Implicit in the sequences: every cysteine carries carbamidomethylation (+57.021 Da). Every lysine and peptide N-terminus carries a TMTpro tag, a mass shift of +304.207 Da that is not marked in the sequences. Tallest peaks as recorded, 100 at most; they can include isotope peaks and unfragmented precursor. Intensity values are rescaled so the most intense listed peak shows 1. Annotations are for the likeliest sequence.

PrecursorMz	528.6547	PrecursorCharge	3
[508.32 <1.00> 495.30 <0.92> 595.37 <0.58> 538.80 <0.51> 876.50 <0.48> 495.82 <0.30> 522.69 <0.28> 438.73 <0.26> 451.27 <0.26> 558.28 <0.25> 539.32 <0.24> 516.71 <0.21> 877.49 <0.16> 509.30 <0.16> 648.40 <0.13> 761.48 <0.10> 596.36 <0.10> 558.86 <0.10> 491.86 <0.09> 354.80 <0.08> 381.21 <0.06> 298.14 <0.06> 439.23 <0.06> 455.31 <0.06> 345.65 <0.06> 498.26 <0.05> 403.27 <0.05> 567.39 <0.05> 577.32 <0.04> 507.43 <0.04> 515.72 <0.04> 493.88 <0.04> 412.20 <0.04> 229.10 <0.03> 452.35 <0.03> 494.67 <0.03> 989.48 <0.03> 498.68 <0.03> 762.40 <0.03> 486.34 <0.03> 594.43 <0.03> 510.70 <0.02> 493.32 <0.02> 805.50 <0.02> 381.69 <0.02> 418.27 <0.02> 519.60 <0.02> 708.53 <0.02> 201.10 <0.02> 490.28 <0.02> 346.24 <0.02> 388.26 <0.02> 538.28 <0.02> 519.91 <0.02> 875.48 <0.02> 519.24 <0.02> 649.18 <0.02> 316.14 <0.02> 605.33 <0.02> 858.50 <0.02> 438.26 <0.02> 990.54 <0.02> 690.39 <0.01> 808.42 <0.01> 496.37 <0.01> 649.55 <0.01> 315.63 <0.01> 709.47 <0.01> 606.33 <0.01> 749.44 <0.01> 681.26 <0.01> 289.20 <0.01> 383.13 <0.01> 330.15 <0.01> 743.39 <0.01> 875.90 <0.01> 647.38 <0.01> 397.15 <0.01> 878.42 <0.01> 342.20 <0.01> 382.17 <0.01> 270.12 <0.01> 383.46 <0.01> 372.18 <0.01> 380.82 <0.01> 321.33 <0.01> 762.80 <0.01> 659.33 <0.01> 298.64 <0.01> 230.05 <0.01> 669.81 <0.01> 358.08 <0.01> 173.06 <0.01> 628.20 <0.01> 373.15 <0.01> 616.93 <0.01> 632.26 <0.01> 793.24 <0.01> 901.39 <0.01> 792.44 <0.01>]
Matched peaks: 508.32 -> y2+; 495.30 -> b6++; 595.37 -> y3+; 538.80 -> b7++; 876.50 -> b5+; 522.69 -> precursor-H2O+++; 438.73 -> b5++; 451.27 -> y1+; 558.28 -> b8-H2O++; 877.49 -> b5+ 13C; 509.30 -> y2+ 13C; 648.40 -> b3+; 761.48 -> b4+; 596.36 -> y3+ 13C; 354.80 -> y4++; 381.21 -> b4++; 403.27 -> y5-H2O++; 567.39 -> b8++; 577.32 -> y3-H2O+; 412.20 -> y5++; 452.35 -> y1+ 13C; 989.48 -> b6+; 762.40 -> b4+ 13C; 486.34 -> b6-H2O++; 805.50 -> y5-H2O+; 418.27 -> b1+; 990.54 -> b6+ 13C
Peptide call: LTEIDLSGK
Est. probability: 99%
Theoretical neutral mass: 1582.9427 Da; Cleavages seen: 7 of 8; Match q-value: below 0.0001; Source protein: Long-chain-fatty-acid--CoA ligase (KY5_0297c, A0A291Q1D9); Protein positions: 18-26; Measured neutral mass: 1582.942 Da; Stretches of unproven order: T2-E3

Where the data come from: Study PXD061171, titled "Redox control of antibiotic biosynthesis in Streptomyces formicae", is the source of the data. Source organism: Streptomyces formicae. Conditions of this sample: material: whole-cell biomass; medium: SFM agar; time: 5 days growth. The digest was prepared with trypsin. The instrument in this experiment was Orbitrap Eclipse; ions were fragmented by CID. Low-resolution MS/MS; allow 0.5 m/z on fragment masses.